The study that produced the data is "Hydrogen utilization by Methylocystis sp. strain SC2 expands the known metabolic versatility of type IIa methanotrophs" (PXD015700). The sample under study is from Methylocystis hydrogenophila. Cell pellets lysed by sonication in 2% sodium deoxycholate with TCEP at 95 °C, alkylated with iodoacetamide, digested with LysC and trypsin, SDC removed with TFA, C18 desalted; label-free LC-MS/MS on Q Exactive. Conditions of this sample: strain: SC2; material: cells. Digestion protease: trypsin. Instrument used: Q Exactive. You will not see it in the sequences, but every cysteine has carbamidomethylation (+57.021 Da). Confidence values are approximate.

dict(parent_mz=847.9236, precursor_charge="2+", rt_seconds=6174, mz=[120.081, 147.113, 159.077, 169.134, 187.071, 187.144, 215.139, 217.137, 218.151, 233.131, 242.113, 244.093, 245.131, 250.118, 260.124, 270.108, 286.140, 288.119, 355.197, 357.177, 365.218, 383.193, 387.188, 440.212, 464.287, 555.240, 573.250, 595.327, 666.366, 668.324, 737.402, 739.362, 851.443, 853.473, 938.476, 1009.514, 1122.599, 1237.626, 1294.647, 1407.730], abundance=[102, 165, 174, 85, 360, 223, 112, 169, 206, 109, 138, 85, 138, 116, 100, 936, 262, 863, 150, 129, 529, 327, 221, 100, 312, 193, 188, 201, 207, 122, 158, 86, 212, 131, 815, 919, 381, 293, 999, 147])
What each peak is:
- 120.081: imm. F
- 147.113: y1
- 159.077: a2
- 187.071: b2
- 187.144: internal TL-CO
- 215.139: internal TL
- 218.151: y2
- 260.124: a3
- 270.108: b3-H2O
- 286.140: internal LGD
- 288.119: b3
- 357.177: internal GDLA
- 365.218: y3
- 383.193: b4-H2O
- 387.188: internal TLGD
- 440.212: b5-H2O
- 464.287: y4
- 555.240: b6-H2O
- 573.250: b6
- 595.327: y5
- 666.366: y6
- 668.324: b7-H2O
- 737.402: y7
- 739.362: b8-H2O
- 851.443: y8
- 938.476: y9
- 1009.514: y10
- 1122.599: y11
- 1237.626: y12
- 1294.647: y13
- 1407.730: y14
Peptide call: DATLGDLASNAAMVFAK 0.99
Molecular formula: C73H119N19O25S; Calculated mass: 1693.8345 Da; Precursor error: -1.1 ppm; Measured neutral mass: 1693.833 Da